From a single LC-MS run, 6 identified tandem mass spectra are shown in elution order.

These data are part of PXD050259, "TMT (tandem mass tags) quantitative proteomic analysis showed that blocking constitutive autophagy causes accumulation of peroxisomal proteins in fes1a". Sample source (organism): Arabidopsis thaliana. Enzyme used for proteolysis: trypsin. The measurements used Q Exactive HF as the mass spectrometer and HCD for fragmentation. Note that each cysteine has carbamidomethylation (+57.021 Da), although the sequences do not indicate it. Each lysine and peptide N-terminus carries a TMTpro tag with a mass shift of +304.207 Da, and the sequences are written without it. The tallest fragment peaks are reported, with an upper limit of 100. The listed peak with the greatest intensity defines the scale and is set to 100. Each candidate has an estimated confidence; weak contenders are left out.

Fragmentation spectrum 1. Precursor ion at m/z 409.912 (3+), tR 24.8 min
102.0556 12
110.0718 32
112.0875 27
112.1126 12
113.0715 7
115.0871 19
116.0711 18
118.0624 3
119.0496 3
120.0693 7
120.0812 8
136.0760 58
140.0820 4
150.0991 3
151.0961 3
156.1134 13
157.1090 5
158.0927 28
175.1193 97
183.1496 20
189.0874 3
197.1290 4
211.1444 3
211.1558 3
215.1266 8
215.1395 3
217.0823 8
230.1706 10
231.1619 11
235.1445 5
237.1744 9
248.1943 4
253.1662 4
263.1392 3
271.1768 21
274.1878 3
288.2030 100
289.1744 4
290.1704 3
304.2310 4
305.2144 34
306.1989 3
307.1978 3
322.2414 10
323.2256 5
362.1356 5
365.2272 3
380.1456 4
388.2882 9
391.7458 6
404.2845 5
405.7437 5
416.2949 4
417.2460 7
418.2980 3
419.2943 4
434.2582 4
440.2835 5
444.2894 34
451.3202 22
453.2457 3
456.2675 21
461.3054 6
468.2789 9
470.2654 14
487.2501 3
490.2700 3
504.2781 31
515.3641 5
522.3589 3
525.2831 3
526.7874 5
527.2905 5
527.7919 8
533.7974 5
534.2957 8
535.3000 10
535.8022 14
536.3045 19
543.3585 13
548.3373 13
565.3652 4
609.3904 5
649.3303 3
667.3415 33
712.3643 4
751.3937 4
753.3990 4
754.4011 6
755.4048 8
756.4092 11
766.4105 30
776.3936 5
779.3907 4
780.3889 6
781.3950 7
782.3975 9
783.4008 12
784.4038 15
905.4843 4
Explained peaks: 175.1193 y1 +R; 288.2030 y2 +I; 417.2460 y3 +E; 504.2781 y4 +S; 667.3415 y5 +Y; 766.4105 y6 +V; 231.1619 b1^2 +R; 405.7437 b4^2 +VYS; 470.2654 b5^2 +E; 157.1090 y1-18; 158.0927 y1-17; 271.1768 y2-17; 487.2501 y4-17; 649.3303 y5-18; 543.3585 b2-17; 362.1356 YSE-18 internal; 380.1456 YSE internal; 102.0556 imm E; 112.0875 imm R-17; 136.0760 imm Y; 305.2144 whole tag
Candidate peptides:
  RVYSEIR picked at isotope +1 (99%)
Formula: C48[13C]7H92N14[15N]2O15
Calculated mass: 1225.7104 Da

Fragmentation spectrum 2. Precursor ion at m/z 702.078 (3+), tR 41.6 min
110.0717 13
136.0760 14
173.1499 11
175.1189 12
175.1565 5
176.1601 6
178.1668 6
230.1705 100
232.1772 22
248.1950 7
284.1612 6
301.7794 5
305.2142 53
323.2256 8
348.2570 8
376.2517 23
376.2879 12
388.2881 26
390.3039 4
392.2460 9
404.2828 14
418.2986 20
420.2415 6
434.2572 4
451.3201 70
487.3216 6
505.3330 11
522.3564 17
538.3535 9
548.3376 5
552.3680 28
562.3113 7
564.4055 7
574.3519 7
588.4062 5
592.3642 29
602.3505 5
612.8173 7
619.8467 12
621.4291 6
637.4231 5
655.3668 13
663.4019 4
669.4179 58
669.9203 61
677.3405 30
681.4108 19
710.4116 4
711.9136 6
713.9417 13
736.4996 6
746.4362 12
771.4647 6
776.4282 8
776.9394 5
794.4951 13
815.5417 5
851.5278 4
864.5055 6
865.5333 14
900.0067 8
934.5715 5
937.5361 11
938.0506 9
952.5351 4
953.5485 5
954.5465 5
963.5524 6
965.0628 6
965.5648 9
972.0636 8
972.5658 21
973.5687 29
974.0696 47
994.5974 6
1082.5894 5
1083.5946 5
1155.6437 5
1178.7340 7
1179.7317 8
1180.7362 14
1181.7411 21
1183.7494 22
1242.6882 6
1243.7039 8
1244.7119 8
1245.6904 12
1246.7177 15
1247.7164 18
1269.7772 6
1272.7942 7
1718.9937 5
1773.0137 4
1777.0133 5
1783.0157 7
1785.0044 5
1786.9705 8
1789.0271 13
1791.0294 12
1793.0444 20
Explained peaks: 451.3201 y1 +K; 552.3680 y2 +T; 681.4108 y3 +E; 794.4951 y4 +L; 865.5333 y5 +A; 713.9417 y7^2 +KE; 376.2517 b1 +A; 562.3113 b3 +GE; 677.3405 b4 +D; 619.8467 b6^2 +KE; 655.3668 b7^2 +A; 711.9136 b8^2 +L; 776.4282 b9^2 +E; 663.4019 y3-18; 348.2570 a1; 305.2142 whole tag
Candidate peptides:
  AGEDKEALETK picked at isotope +1 (99%)
Formula: C73[13C]21H158N16[15N]6O30
Calculated mass: 2102.2041 Da

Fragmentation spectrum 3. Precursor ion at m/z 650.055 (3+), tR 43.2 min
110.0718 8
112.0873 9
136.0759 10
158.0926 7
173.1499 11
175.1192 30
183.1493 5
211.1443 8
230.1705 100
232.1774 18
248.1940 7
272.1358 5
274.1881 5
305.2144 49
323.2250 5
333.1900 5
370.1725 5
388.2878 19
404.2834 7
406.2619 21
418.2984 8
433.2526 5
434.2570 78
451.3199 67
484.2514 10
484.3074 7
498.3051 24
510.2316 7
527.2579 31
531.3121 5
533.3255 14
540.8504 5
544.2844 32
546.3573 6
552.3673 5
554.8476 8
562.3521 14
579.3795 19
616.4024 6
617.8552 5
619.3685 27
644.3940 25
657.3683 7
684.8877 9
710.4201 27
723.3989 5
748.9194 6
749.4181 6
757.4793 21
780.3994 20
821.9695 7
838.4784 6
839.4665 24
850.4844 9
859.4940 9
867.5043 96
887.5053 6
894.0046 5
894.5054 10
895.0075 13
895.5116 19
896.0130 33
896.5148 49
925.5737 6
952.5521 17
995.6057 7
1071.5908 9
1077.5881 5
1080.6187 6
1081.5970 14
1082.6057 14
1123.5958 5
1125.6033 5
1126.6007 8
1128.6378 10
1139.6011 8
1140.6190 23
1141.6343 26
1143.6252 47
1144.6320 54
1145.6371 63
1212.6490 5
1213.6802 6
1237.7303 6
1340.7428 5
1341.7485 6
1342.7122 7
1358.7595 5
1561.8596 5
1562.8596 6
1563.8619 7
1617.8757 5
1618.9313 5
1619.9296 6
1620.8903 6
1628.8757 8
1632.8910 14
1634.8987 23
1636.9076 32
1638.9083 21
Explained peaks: 451.3199 y1 +K; 579.3795 y2 +Q; 710.4201 y3 +M; 839.4665 y4 +E; 952.5521 y5 +I; 1081.5970 y6 +E; 434.2570 b1 +E; 995.6057 b3 +KE; 498.3051 b3^2; 554.8476 b4^2 +I; 1237.7303 b5 +E; 619.3685 b5^2; 684.8877 b6^2 +M; 748.9194 b7^2 +Q; 562.3521 y2-17; 406.2619 a1; 305.2144 whole tag; 749.4181 b7^2 isotope; 1082.6057 y6 isotope
Candidate peptides:
  EKEIEMQK picked at isotope +1 (99%)
Formula: C67[13C]21H150N14[15N]6O25S
Calculated mass: 1946.1328 Da

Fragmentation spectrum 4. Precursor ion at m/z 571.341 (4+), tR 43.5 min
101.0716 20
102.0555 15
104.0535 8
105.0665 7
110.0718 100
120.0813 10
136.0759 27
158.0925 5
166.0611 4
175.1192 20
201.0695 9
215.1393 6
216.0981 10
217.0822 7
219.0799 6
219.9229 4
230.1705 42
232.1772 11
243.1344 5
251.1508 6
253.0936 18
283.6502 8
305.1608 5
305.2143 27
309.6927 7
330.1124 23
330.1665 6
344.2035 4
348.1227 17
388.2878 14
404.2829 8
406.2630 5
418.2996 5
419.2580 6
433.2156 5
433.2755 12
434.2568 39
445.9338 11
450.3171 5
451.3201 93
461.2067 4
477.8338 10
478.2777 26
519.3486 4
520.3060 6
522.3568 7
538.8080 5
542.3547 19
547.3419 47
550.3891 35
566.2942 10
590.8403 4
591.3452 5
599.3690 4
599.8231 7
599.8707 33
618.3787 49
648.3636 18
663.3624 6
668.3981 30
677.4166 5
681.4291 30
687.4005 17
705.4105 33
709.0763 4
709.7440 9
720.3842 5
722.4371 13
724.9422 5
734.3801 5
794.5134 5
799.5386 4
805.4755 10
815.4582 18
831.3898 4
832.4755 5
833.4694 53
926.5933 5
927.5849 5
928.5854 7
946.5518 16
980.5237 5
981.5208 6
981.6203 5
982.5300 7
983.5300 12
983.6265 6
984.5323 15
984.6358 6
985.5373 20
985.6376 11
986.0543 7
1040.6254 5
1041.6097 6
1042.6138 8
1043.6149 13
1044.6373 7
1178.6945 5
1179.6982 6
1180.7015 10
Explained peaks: 451.3201 y1 +K; 477.8338 y3^2 +AK; 542.3547 y4^2 +E; 599.8707 y5^2 +D; 668.3981 y6^2 +H; 445.9338 y6^3; 724.9422 y7^2 +I; 434.2568 b1 +E; 547.3419 b2 +L; 618.3787 b3 +A; 705.4105 b4 +S; 833.4694 b5 +Q; 946.5518 b6 +I; 599.8231 b8^2 +HD; 687.4005 b4-18; 815.4582 b5-18; 406.2630 a1; 519.3486 a2; 677.4166 a4; 805.4755 a5; 216.0981 SQ internal; 251.1508 IH internal; 253.0936 HD internal; 101.0716 imm Q; 102.0555 imm E; 110.0718 imm H; 305.2143 whole tag
Candidate peptides:
  ELASQIHDEAKK picked at isotope +1 (99%)
Formula: C82[13C]21H172N20[15N]6O30
Calculated mass: 2280.3259 Da

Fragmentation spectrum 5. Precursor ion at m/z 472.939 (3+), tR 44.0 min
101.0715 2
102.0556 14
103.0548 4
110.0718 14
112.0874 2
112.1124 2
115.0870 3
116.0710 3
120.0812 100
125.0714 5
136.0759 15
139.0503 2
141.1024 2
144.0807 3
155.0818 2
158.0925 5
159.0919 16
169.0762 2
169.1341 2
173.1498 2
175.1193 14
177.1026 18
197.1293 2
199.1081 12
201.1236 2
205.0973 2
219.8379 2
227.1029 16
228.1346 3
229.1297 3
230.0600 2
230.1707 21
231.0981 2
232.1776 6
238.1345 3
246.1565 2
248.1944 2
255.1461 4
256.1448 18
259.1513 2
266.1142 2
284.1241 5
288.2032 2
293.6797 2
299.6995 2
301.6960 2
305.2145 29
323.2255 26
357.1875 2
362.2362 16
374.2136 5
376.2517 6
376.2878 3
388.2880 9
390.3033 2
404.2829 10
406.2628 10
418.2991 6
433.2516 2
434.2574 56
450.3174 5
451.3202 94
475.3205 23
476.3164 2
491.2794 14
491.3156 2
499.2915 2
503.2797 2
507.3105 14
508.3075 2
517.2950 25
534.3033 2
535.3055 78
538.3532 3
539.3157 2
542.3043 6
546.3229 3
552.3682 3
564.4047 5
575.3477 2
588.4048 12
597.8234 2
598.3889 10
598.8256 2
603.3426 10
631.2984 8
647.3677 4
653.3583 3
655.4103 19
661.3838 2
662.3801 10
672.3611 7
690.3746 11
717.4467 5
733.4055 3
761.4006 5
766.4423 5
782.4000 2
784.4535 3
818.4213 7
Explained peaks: 451.3202 y1 +K; 598.3889 y2 +F; 299.6995 y2^2; 655.4103 y3 +G; 784.4535 y4 +E; 434.2574 b1 +E; 535.3055 b2 +T; 761.4006 b4 +PE; 818.4213 b5 +G; 766.4423 y4-18; 517.2950 b2-18; 406.2628 a1; 507.3105 a2; 733.4055 a4; 177.1026 GF-28 internal; 199.1081 TP internal; 205.0973 GF internal; 227.1029 PE internal; 266.1142 PEG-18 internal; 284.1241 PEG internal; 102.0556 imm E; 120.0812 imm F; 305.2145 whole tag
Candidate peptides:
  ETPEGFK picked at isotope +1 (99%)
Formula: C52[13C]14H104N10[15N]4O19
Calculated mass: 1414.7953 Da

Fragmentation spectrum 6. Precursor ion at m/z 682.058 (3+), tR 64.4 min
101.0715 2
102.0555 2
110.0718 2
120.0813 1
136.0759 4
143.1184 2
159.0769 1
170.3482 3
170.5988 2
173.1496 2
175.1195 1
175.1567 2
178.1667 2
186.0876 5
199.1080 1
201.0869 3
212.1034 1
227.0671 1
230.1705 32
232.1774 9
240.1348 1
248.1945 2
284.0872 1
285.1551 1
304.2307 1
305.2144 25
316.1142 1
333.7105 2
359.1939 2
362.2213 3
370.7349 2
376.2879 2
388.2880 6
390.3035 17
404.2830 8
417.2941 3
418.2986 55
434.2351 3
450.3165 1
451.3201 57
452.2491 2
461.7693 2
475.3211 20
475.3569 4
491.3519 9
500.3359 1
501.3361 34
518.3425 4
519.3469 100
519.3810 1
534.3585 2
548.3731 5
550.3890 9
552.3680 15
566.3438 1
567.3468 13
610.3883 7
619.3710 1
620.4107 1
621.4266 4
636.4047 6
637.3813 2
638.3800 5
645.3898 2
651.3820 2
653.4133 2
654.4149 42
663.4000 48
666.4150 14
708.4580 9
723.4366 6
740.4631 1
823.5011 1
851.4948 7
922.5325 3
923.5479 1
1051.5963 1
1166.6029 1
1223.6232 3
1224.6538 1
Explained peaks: 451.3201 y1 +K; 550.3890 y2 +V; 621.4266 y3 +A; 708.4580 y4 +S; 404.2830 b1 +V; 567.3468 b2 +Y; 666.4150 b3 +V; 723.4366 b4 +G; 851.4948 b5 +Q; 922.5325 b6 +A; 1166.6029 b8 +Q(deam)D; 1223.6232 b9 +G; 376.2879 a1; 823.5011 a5; 285.1551 VGQ internal; 316.1142 AQ(deam)D internal; 101.0715 imm Q; 136.0759 imm Y; 305.2144 whole tag
Candidate peptides:
  VYVGQAQ(deam)DGISAVK (90%)
Formula: C79[13C]14H152N18[15N]4O28
Calculated mass: 2043.1498 Da